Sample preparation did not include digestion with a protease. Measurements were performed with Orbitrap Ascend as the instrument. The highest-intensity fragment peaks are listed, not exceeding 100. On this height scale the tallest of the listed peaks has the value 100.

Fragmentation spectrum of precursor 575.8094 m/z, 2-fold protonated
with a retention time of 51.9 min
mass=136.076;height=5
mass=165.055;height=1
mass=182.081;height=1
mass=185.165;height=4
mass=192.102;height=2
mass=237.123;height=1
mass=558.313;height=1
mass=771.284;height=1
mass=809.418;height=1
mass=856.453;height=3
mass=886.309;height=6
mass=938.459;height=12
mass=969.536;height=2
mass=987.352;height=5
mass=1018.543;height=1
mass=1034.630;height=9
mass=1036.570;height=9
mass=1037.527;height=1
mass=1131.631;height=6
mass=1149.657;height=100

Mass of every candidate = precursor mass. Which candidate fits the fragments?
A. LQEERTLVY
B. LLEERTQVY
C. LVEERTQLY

Best fit: C

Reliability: near certain, 99%
Explained peaks: y7 = 938.459, Imm-Y = 136.076, a2 = 185.165, b7 = 856.453, b8 = 969.536, y1 = 182.081, y8 = 1037.527, y6 = 809.418